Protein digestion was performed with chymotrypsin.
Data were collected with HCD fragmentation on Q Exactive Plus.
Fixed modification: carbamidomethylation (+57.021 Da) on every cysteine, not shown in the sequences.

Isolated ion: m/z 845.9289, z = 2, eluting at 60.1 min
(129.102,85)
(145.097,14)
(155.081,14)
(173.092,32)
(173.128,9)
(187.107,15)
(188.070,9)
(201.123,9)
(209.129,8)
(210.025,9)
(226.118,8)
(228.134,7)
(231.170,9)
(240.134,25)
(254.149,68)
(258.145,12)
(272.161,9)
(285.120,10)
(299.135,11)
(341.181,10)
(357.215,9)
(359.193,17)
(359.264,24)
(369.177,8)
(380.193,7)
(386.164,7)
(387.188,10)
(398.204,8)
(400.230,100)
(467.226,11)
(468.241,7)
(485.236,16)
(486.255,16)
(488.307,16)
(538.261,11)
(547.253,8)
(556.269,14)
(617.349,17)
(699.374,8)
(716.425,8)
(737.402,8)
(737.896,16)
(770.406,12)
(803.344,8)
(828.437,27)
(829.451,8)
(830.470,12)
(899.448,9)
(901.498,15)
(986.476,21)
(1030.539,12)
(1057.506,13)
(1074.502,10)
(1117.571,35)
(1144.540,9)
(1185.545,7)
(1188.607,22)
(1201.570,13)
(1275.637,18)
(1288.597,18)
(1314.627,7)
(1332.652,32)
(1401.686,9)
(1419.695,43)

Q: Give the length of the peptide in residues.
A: The peptide is 17 residues long.

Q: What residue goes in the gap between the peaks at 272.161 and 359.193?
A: The peaks are 87.032 apart, matching serine (S) with residue mass 87.032.

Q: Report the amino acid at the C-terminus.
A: Leucine or isoleucine, i.e. L/I.

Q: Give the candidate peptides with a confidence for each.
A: ATVSGSASEANVEEKVL, 99%

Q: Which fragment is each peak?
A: 231.17 is y2 +VL | 359.26 is y3 +K | 488.31 is y4 +E | 617.35 is y5 +E | 901.50 is y8 +ANV | 1030.54 is y9 +E | 1117.57 is y10 +S | 1188.61 is y11 +A | 1275.64 is y12 +S | 1332.65 is y13 +G | 1419.70 is y14 +S | 173.09 is b2 +AT | 272.16 is b3 +V | 359.19 is b4 +S | 1074.50 is b12 | 1401.69 is y14-H2O | 155.08 is b2-H2O | 254.15 is b3-H2O | 341.18 is b4-H2O | 398.20 is b5-H2O | 485.24 is b6-H2O | 556.27 is b7-H2O | 1185.55 is b13-H2O | 145.10 is a2 | 173.13 is internal TV-CO | 187.11 is internal VS | 201.12 is internal TV | 240.13 is internal EK-H2O | 258.15 is internal EK | 357.22 is internal EKV | 369.18 is internal EEK-H2O | 387.19 is internal EEK | 486.26 is internal VEEK

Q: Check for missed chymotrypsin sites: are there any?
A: No.

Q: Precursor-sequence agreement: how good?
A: Referenced to the computed m/z of 845.9283, the error is +0.7 ppm.